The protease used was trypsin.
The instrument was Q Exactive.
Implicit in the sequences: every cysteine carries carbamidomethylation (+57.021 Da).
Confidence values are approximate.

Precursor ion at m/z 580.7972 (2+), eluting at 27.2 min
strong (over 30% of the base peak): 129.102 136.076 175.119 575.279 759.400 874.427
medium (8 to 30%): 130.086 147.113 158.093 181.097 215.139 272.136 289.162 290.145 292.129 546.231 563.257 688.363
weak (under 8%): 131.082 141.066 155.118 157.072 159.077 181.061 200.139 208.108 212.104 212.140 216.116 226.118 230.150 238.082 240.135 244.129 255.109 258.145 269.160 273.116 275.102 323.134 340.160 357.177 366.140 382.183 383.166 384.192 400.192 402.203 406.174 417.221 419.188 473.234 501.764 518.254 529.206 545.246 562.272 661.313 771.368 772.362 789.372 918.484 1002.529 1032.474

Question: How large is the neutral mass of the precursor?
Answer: A neutral mass of 1159.580 Da follows from (m/z − 1.00728) × 2.

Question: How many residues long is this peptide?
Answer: 11 residues.

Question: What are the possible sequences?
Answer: GTKDALGVEDR
Assignment confidence: 99%
Lower-ranked matches: none

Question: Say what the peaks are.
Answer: 131.082 a2, 141.066 b2-H2O, 158.093 y1-NH3, 159.077 b2, 175.119 y1, 212.140 internal TK-H2O, 230.150 internal TK, 244.129 internal KD, 269.160 b3-H2O, 272.136 y2-H2O, 273.116 y2-NH3, 290.145 y2, 357.177 internal DALG, 384.192 b4-H2O, 419.188 y3, 473.234 b5, 501.764 y9++, 518.254 y4, 575.279 y5, 688.363 y6, 759.400 y7, 874.427 y8, 1002.529 y9

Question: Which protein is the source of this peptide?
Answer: Small ribosomal subunit protein uS12 (rpsL, Q73NV5), residues 100 to 110.

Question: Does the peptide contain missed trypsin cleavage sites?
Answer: The sequence shows 1: after K3.

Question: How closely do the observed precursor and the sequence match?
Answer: The mass error is -3.0 ppm, as the calculated m/z is 580.7989.

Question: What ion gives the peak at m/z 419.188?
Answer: mz=419.188; ion=y3; description=the last 3 residues (EDR), charge 1+